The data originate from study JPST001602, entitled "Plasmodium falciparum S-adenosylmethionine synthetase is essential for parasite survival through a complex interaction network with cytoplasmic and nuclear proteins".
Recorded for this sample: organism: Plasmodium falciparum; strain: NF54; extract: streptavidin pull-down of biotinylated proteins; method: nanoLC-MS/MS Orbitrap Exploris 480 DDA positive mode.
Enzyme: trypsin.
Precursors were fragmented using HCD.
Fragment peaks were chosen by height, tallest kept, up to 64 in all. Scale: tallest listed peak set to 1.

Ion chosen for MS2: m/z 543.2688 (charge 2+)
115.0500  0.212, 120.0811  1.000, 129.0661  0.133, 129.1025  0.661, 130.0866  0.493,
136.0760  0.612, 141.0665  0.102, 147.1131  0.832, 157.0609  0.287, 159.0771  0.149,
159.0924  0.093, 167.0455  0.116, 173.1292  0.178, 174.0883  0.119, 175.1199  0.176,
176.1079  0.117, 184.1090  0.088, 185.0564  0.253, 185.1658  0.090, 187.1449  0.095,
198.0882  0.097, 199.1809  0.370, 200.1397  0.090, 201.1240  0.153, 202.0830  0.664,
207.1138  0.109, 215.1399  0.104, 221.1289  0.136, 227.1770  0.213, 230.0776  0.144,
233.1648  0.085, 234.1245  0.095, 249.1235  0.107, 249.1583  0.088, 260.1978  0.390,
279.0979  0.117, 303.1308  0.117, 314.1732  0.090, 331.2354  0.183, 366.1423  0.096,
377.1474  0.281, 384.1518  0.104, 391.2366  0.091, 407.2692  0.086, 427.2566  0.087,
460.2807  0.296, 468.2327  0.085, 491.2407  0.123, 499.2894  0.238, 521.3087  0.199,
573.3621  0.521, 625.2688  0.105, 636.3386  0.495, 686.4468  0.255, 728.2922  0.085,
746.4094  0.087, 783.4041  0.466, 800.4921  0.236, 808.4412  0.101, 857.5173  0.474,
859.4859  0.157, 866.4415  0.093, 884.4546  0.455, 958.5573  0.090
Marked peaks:
147.1131,y1 +K
260.1978,y2 +I
407.2692,y3 +F
521.3087,y4 +N
636.3386,y5 +D
783.4041,y6 +F
884.4546,y7 +T
202.0830,b2 +SN
303.1308,b3 +T
129.1025,y1-18
130.0866,y1-17
866.4415,y7-18
491.2407,y8-17(2+)
185.0564,b2-17
174.0883,a2
377.1474,int FDN
120.0811,F immonium
Putative peptide: SNTFDNFIK
Estimated confidence: 0.99
Competing matches: none found
Modifications: none
Elemental formula: C49H72N12O16
Monoisotopic mass: 1084.5189 Da
Intensity explained: 47%
Stretches of unproven order: S1-N2